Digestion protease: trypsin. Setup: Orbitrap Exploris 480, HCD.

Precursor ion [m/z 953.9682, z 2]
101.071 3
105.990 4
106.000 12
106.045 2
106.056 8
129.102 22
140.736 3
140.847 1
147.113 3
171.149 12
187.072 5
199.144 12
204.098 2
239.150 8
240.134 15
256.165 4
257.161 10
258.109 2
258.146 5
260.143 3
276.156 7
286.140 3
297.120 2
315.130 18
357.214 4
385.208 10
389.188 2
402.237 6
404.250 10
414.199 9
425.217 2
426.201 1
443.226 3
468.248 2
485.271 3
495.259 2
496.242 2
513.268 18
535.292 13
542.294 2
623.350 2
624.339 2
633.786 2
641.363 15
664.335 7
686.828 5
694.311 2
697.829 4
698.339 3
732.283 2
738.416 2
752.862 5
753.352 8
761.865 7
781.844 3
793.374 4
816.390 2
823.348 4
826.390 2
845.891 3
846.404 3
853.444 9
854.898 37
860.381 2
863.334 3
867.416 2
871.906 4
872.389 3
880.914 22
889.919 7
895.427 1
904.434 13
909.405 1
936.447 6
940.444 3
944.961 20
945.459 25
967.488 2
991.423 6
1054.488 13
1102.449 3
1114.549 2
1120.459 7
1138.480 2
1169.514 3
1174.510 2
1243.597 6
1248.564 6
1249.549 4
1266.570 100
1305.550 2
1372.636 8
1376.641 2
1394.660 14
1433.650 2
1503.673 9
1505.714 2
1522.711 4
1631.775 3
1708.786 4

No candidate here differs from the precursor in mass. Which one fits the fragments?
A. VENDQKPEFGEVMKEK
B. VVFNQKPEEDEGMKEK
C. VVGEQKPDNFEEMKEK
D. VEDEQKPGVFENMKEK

VVGEQKPDNFEEMKEK, listed as C.

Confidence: 0.99
Assigned peaks:
147.113: y1+
276.156: y2+
404.250: y3+
535.292: y4+
664.335: y5+
793.374: y6+
940.444: y7+
1054.488: y8+
1169.514: y9+
1266.570: y10+
633.786: y10++
1394.660: y11+
697.829: y11++
1522.711: y12+
761.865: y12++
826.390: y13++
1708.786: y14+
854.898: y14++
904.434: y15++
199.144: b2+
256.165: b3+
385.208: b4+
513.268: b5+
641.363: b6+
738.416: b7+
853.444: b8+
967.488: b9+
1114.549: b10+
1243.597: b11+
1372.636: b12+
686.828: b12++
1503.673: b13+
1631.775: b14+
816.390: b14++
880.914: b15++
129.102: y1-H2O+
258.146: y2-H2O+
1248.564: y10-H2O+
1249.549: y10-NH3+
1376.641: y11-H2O+
752.862: y12-H2O++
753.352: y12-NH3++
845.891: y14-H2O++
895.427: y15-H2O++
495.259: b5-H2O+
496.242: b5-NH3+
623.350: b6-H2O+
624.339: b6-NH3+
871.906: b15-H2O++
171.149: a2+
357.214: a4+
485.271: a5+
944.961: precursor-H2O++
945.459: precursor-NH3++
187.072: int(GE)
257.161: int(QK)
258.109: int(EQ)
260.143: int(MK)
286.140: int(VGE)
297.120: int(GEQ-H2O)
315.130: int(GEQ)
389.188: int(EMK)
414.199: int(VGEQ)
443.226: int(GEQK)
732.283: int(PDNFEE)
101.071: imm Q